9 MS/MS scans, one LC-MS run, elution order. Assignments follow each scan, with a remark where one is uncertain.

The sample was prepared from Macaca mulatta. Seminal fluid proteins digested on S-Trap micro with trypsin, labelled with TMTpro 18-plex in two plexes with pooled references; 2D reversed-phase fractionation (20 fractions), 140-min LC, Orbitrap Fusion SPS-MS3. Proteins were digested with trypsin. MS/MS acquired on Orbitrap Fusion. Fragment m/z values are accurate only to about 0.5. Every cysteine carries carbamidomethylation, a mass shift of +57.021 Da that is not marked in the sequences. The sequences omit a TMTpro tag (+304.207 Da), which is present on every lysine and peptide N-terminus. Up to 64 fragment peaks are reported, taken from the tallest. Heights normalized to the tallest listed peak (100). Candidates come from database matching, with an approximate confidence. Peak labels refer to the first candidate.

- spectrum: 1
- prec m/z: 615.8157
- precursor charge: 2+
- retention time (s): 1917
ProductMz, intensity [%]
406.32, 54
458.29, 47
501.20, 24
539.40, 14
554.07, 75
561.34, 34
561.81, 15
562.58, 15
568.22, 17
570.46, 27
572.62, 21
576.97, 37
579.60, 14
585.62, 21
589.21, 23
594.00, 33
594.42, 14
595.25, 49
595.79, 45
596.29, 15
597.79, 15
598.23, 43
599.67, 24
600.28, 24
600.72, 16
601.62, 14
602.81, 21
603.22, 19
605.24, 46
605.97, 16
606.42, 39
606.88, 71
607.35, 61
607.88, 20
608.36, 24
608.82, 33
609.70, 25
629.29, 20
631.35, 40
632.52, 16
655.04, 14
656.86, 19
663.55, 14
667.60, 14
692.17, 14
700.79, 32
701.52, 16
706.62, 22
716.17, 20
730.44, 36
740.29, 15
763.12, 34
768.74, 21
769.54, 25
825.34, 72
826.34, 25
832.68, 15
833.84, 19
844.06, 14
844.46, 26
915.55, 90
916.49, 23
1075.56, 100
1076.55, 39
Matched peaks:
m/z 501.20: y4
m/z 600.28: y5
m/z 825.34: y8
m/z 406.32: b1
m/z 631.35: b4
m/z 730.44: b5
m/z 844.46: b6
m/z 915.55: b7
m/z 1075.56: b8
m/z 606.88: parent-H2O++
m/z 632.52: b4 M+1
m/z 826.34: y8 M+1
m/z 916.49: b7 M+1
m/z 1076.55: b8 M+1
Potential peptides:
- TPGAVNACH [firm, 99%]
Mass error: +1.7 ppm
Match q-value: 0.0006
Specificity: one end was not made by the enzyme

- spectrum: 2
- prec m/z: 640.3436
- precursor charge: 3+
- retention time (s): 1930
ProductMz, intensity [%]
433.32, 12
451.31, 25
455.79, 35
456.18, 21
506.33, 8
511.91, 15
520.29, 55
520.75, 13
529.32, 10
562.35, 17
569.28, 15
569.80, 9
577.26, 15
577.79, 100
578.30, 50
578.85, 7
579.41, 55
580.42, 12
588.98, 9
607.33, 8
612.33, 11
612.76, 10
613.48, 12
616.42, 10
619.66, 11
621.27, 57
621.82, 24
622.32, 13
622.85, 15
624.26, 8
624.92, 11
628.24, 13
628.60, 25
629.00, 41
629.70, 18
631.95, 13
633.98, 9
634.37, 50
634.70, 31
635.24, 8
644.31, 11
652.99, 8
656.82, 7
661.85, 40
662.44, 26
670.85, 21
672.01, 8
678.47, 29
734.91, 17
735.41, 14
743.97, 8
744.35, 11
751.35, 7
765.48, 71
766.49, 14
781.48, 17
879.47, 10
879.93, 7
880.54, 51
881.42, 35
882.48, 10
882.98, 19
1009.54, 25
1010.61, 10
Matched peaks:
m/z 451.31: y1
m/z 579.41: y2
m/z 678.47: y3
m/z 765.48: y4
m/z 880.54: y5
m/z 1009.54: y6
m/z 569.80: y7++
m/z 744.35: y10++
m/z 433.32: b1
m/z 644.31: b3
m/z 781.48: b4
m/z 455.79: b5++
m/z 520.29: b6++
m/z 577.79: b7++
m/z 621.27: b8++
m/z 670.85: b9++
m/z 562.35: y2-NH3
m/z 661.85: b9-H2O++
m/z 616.42: a3
m/z 734.91: b10++ or y10-H2O++
m/z 634.37: parent-H2O+++
m/z 580.42: y2 M+1
m/z 766.49: y4 M+1
m/z 881.42: y5 M+1
m/z 1010.61: y6 M+1
Potential peptides:
- QPNHEEN[+0.9840]SVQK [good, 95%]
Mass error: +2.5 ppm
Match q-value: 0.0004

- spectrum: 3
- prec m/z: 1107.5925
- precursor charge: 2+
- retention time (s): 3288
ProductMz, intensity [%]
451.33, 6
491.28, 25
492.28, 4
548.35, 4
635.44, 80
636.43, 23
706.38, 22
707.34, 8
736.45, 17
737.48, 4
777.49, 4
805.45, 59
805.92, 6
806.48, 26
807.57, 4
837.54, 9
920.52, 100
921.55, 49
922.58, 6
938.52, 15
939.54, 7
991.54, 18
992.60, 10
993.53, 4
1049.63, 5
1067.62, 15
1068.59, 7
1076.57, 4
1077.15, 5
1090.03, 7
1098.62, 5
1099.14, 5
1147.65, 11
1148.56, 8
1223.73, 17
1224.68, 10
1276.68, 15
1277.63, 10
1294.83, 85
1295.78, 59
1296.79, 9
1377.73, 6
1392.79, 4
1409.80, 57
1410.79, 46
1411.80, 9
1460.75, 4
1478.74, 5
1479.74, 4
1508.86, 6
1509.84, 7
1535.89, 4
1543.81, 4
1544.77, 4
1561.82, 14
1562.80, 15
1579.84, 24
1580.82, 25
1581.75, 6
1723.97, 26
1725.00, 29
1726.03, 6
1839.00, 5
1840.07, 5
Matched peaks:
m/z 451.33: y1
m/z 635.44: y3
m/z 736.45: y4
m/z 837.54: y5
m/z 938.52: y6
m/z 1067.62: y7
m/z 1223.73: y9
m/z 1294.83: y10
m/z 1409.80: y11
m/z 1508.86: y12
m/z 1723.97: y15
m/z 1839.00: y16
m/z 491.28: b2
m/z 548.35: b3
m/z 706.38: b5
m/z 805.45: b6
m/z 920.52: b7
m/z 991.54: b8
m/z 1147.65: b10
m/z 1276.68: b11
m/z 1377.73: b12
m/z 1478.74: b13
m/z 1049.63: y7-H2O
m/z 1392.79: y11-NH3
m/z 1460.75: b13-H2O
m/z 1561.82: b14-H2O
m/z 777.49: a6
m/z 1579.84: b14 or y13
m/z 1098.62: parent-H2O++
m/z 492.28: b2 M+1
m/z 636.43: y3 M+1
m/z 707.34: b5 M+1
m/z 737.48: y4 M+1
m/z 921.55: b7 M+1
m/z 939.54: y6 M+1
m/z 992.60: b8 M+1
m/z 1068.59: y7 M+1
m/z 1148.56: b10 M+1
m/z 1224.68: y9 M+1
m/z 1277.63: b11 M+1
m/z 1295.78: y10 M+1
m/z 1410.79: y11 M+1
m/z 1479.74: b13 M+1
m/z 1509.84: y12 M+1
m/z 1725.00: y15 M+1
m/z 1840.07: y16 M+1
Potential peptides:
- ADGSAVN[+0.9840]AGVETTTPSK [good, 95%]
Mass error: +1.4 ppm
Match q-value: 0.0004

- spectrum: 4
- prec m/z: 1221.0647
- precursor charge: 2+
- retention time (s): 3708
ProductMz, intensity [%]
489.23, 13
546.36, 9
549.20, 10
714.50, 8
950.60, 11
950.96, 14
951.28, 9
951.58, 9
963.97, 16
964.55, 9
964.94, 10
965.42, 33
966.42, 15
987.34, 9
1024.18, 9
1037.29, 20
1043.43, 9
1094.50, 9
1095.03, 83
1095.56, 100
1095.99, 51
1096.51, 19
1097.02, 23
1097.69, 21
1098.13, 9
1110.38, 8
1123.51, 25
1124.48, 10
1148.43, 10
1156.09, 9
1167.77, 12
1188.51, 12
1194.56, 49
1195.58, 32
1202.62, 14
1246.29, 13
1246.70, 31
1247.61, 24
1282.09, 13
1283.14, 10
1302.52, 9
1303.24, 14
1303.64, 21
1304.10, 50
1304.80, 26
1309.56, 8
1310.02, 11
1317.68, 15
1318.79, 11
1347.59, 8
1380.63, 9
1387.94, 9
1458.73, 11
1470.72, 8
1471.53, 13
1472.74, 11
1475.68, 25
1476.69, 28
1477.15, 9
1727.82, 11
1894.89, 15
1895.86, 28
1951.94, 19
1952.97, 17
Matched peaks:
m/z 965.42: y8
m/z 1123.51: y10
m/z 1194.56: y11
m/z 1309.56: y12
m/z 1380.63: y13
m/z 1894.89: y18
m/z 1951.94: y19
m/z 546.36: b3
m/z 714.50: b5
m/z 1246.70: b10
m/z 1317.68: b11
m/z 1475.68: b13
m/z 489.23: y4-NH3 or b2
m/z 966.42: y8 M+1
m/z 1124.48: y10 M+1
m/z 1195.58: y11 M+1
m/z 1247.61: b10 M+1
m/z 1318.79: b11 M+1
m/z 1476.69: b13 M+1
m/z 1952.97: y19 M+1
Potential peptides:
- ALGPAGCEADASAPTTCAEMR selected as M+1 [good, 90%]
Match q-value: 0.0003

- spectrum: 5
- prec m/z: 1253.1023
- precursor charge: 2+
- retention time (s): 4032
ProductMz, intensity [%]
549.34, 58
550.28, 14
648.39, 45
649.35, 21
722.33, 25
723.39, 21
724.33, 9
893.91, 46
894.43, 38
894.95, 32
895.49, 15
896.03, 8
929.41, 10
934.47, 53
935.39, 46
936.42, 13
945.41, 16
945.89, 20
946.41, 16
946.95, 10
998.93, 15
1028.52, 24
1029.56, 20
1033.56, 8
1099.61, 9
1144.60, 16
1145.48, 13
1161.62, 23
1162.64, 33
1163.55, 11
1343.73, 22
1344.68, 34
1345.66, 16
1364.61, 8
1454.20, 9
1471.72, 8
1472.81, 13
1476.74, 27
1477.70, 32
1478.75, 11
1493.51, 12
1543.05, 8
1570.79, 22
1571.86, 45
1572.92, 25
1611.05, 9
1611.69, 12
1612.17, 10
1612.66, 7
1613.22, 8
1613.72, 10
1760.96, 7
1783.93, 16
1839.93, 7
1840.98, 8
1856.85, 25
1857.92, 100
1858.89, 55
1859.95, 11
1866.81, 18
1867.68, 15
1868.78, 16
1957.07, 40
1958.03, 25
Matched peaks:
m/z 722.33: y6
m/z 934.47: y8
m/z 1033.56: y9
m/z 1162.64: y10
m/z 1364.61: y12
m/z 1477.70: y13
m/z 1760.96: y16
m/z 1857.92: y17
m/z 929.41: y17++
m/z 1957.07: y18
m/z 549.34: b2
m/z 648.39: b3
m/z 1028.52: b7
m/z 1343.73: b10
m/z 1472.81: b11
m/z 1571.86: b12
m/z 1783.93: b14
m/z 1144.60: y10-H2O
m/z 1839.93: y17-H2O
m/z 550.28: b2 M+1
m/z 649.35: b3 M+1
m/z 1029.56: b7 M+1
m/z 1145.48: y10-H2O M+1
m/z 1163.55: y10 M+1
m/z 1478.75: y13 M+1
m/z 1572.92: b12 M+1
m/z 1840.98: y17-H2O M+1
m/z 1858.89: y17 M+1
m/z 1958.03: y18 M+1
Potential peptides:
- EDVPPADLSDQ[+0.9840]VPDTESETR [good, 85%]
Mass error: +6.9 ppm
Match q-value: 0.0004

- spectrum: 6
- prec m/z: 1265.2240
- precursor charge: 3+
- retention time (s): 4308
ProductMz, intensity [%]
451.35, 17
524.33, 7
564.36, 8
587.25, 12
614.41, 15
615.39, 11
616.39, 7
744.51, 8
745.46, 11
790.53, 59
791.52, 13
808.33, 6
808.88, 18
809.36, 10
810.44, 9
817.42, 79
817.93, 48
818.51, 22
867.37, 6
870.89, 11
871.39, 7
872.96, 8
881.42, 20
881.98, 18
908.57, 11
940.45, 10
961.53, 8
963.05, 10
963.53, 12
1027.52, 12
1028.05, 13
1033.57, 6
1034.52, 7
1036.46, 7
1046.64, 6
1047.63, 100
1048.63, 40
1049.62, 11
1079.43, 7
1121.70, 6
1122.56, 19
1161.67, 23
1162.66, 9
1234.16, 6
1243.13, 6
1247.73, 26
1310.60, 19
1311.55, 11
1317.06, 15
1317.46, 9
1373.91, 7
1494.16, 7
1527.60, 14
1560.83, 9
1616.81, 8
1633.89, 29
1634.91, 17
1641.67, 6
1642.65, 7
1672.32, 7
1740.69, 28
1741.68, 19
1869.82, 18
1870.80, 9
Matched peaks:
m/z 451.35: y1
m/z 564.36: y2
m/z 790.53: y4
m/z 1047.63: y6
m/z 524.33: y6++
m/z 1161.67: y7
m/z 1633.89: y11
m/z 817.42: y11++
m/z 881.42: y12++
m/z 963.05: y13++
m/z 1027.52: y14++
m/z 867.37: b5
m/z 1079.43: b7
m/z 1310.60: b9
m/z 1527.60: b11
m/z 1641.67: b12
m/z 1740.69: b13
m/z 870.89: b13++
m/z 1869.82: b14
m/z 1317.06: b20++
m/z 1672.32: b26++
m/z 1616.81: y11-NH3
m/z 791.52: y4 M+1
m/z 1048.63: y6 M+1
m/z 1162.66: y7 M+1
m/z 1311.55: b9 M+1
m/z 1634.91: y11 M+1
m/z 1642.65: b12 M+1
m/z 1741.68: b13 M+1
m/z 1870.80: b14 M+1
Potential peptides:
- TCEN[+0.9840]GPDCAGCNVEYQPCNTNPCPELK [firm, 98%]
Mass error: +1.5 ppm

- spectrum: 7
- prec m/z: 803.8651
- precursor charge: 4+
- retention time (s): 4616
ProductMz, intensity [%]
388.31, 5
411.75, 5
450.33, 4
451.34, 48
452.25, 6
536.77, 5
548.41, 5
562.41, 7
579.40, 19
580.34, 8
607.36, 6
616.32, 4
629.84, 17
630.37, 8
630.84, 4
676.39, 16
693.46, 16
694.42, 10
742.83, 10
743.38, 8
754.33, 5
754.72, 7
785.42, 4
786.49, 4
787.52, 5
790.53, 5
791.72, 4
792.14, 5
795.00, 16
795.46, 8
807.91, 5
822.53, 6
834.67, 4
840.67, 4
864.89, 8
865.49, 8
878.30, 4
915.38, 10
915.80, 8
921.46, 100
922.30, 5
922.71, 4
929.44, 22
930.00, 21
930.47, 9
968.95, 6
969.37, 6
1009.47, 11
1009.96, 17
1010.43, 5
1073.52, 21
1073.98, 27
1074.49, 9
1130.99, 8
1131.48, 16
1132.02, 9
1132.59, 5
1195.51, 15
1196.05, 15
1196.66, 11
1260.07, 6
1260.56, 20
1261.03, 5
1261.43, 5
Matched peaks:
m/z 451.34: y1
m/z 579.40: y2
m/z 693.46: y3
m/z 822.53: y4
m/z 411.75: y4++
m/z 536.77: b6++
m/z 629.84: b7++
m/z 1009.47: b13++
m/z 1073.52: b14++
m/z 1195.51: b16++
m/z 1260.07: b17++
m/z 562.41: y2-NH3
m/z 676.39: y3-NH3
m/z 742.83: b9++ or y9++
m/z 452.25: y1 M+1
m/z 580.34: y2 M+1
Potential peptides:
- DTWVEHWPEEDECQDEENQK selected as M+1 [fair, 70%]

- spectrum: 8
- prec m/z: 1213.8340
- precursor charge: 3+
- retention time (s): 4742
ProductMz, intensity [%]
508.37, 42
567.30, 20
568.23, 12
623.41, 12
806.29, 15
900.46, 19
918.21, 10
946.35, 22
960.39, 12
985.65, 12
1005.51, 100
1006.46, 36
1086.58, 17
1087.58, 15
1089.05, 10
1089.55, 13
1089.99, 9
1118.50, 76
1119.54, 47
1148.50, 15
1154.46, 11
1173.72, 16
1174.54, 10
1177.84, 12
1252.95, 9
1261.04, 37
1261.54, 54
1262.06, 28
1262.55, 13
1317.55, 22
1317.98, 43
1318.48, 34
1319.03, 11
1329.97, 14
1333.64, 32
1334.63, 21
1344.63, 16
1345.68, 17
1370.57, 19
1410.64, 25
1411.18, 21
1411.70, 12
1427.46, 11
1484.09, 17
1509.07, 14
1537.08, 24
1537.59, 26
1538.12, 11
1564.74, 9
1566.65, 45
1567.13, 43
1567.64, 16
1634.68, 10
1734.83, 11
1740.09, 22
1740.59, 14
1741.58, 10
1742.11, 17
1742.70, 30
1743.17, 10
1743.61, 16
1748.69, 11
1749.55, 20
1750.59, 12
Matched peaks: -
Potential peptides: none found

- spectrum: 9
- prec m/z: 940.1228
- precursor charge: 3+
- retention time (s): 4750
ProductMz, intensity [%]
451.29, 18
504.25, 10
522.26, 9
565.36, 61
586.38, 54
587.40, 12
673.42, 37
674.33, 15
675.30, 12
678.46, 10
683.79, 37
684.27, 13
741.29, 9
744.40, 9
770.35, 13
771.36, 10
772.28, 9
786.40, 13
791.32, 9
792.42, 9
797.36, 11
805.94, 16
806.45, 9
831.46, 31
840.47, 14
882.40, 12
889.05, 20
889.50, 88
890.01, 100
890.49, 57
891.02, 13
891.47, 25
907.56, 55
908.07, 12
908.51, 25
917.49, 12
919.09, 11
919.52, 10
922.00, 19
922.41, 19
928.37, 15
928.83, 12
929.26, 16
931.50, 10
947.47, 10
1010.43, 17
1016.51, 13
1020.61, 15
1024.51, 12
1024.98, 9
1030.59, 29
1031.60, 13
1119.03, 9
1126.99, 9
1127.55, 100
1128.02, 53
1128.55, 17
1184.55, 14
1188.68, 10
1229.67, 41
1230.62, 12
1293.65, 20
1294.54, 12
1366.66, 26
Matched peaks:
m/z 451.29: y1
m/z 565.36: y2
m/z 678.46: y3
m/z 792.42: y4
m/z 907.56: y5
m/z 1020.61: y6
m/z 1010.43: b6
m/z 1366.66: b9
m/z 683.79: b9++
m/z 741.29: b10++
m/z 805.94: b11++
m/z 1127.55: b17++
m/z 1184.55: b18++
m/z 889.50: y5-H2O
m/z 831.46: y12-H2O++
m/z 947.47: b14-H2O++
m/z 840.47: y12++ or b12-H2O++
Potential peptides:
- TMDDNEENLDESTIDNLNK [firm, 99%]
Mass error: -0.2 ppm
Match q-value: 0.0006
Specificity: one end was not made by the enzyme